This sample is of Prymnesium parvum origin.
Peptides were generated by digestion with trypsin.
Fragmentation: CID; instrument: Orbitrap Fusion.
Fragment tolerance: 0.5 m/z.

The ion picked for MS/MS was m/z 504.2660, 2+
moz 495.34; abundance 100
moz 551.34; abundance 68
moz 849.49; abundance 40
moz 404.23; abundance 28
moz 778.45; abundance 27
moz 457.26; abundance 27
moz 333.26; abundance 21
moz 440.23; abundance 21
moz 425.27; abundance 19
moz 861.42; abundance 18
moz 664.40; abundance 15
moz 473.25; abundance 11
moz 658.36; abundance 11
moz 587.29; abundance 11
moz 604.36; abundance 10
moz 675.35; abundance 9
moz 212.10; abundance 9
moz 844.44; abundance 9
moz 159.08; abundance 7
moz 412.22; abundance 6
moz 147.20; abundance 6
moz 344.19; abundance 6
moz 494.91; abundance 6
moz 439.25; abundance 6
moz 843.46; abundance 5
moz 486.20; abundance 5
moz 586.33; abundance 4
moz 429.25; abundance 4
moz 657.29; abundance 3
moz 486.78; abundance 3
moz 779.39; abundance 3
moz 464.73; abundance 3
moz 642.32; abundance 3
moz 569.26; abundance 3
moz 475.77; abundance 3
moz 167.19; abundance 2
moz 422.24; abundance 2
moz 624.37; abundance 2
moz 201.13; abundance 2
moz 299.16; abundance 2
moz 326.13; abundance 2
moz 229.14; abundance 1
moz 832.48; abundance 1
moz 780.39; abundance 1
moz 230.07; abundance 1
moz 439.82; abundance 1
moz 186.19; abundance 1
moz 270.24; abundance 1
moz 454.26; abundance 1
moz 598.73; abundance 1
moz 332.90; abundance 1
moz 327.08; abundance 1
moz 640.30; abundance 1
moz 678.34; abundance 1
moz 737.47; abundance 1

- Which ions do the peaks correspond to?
  - y1 +K, 147.20
- y2 +W, 333.26
- y3 +A, 404.23
- y4 +F, 551.34
- y5 +I, 664.40
- y6 +N, 778.45
- y7 +A, 849.49
- y7²⁺, 425.27
- y8²⁺ +T, 475.77
- b4, 344.19
- b5 +I, 457.26
- b6 +F, 604.36
- b7 +A, 675.35
- b8 +W, 861.42
- b3-H2O, 212.10
- b5-H2O, 439.25
- b5-NH3, 440.23
- b6-H2O, 586.33
- b6-NH3, 587.29
- b7-H2O, 657.29
- b7-NH3, 658.36
- b8-H2O, 843.46
- b8-NH3, 844.44
- a5, 429.25
- prec-H2O²⁺, 495.34
- y6+i, 779.39

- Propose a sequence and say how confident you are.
  GTANIFAWK (high)

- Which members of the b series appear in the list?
  b4, b5, b6, b7 and b8.

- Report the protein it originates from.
  Multifunctional fusion protein (AB1Y20_019795, A0AB34JV15), residues 539 to 547; the same sequence is also encoded elsewhere (other genes: 2).